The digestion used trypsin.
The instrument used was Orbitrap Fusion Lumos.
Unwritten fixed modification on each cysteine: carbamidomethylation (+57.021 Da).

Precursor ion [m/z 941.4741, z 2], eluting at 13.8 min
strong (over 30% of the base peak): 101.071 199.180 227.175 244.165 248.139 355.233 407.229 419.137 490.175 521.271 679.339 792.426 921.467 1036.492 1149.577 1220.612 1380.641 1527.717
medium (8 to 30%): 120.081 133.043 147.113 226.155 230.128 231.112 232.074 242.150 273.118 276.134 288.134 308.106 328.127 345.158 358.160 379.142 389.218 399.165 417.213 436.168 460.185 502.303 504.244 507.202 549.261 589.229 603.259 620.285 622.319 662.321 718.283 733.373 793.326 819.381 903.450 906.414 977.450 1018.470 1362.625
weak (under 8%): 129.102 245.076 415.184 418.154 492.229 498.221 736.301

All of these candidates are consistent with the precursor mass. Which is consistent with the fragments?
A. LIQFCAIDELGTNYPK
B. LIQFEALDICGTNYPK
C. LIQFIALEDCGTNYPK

The answer is A. The number of matched b and y ions is 17 for A, 11 for B and 11 for C.

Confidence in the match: confident
Peak identities: 147.113: y1, 244.165: y2, 407.229: y3, 521.271: y4, 622.319: y5, 679.339: y6, 792.426: y7, 921.467: y8, 1036.492: y9, 1149.577: y10, 1220.612: y11, 1380.641: y12, 1527.717: y13, 227.175: b2, 355.233: b3, 502.303: b4, 733.373: b6, 129.102: y1-H2O, 226.155: y2-H2O, 389.218: y3-H2O, 504.244: y4-NH3, 903.450: y8-H2O, 1362.625: y12-H2O, 819.381: y14-H2O²⁺, 199.180: a2, 232.074: int(CA), 242.150: int(IQ), 245.076: int(DE), 248.139: int(QF-CO), 273.118: int(GTN), 276.134: int(QF), 308.106: int(FC), 345.158: int(CAI), 358.160: int(IDE), 379.142: int(FCA), 415.184: int(DELG), 436.168: int(QFC), 460.185: int(CAID), 492.229: int(FCAI), 507.202: int(QFCA), 101.071: imm. Q, 120.081: imm. F, 133.043: imm. C(cam)